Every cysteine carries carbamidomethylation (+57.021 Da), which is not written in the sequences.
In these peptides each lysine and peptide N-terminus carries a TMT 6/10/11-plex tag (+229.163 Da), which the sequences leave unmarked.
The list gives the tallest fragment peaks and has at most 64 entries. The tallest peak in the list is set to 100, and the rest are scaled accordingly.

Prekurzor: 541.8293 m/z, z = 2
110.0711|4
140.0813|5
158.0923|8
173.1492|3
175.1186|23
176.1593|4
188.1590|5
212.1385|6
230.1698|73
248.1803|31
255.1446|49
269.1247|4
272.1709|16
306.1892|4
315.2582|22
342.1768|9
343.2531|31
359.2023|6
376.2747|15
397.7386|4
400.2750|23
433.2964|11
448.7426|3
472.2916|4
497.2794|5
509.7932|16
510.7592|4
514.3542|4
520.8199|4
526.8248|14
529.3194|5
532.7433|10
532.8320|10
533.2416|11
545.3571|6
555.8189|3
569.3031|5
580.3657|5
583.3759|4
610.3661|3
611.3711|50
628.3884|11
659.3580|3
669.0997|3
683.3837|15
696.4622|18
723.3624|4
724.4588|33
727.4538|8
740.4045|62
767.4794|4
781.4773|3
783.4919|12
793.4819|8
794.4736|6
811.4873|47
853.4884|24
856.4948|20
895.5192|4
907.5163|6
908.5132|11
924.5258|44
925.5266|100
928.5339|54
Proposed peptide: LGPNLSPR
Estimated confidence: secure
PTMs: only the fixed ones; Formula: C45[13C]4H84N13[15N]O13; Explained intensity: 51%; Backbone bonds with an ion: 6 of 7; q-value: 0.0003
Ions assigned: 158.0923 (y1-NH3); 175.1186 (y1); 230.1698 (whole tag); 255.1446 (y2-NH3); 269.1247 (int GPN); 272.1709 (y2); 315.2582 (a1); 342.1768 (y3-NH3); 343.2531 (b1); 359.2023 (y3); 400.2750 (b2); 472.2916 (y4); 569.3031 (y5-NH3); 583.3759 (a4); 611.3711 (b4); 683.3837 (y6); 696.4622 (a5); 724.4588 (b5); 740.4045 (y7); 783.4919 (a6); 793.4819 (b6-H2O); 811.4873 (b6)

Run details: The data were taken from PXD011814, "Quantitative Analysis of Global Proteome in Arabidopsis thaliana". The origin of the sample is Arabidopsis thaliana. Sample details: material: seedling. The peptides come from proteins digested with trypsin. Fragmentation was carried out by HCD, with Q Exactive as the instrument.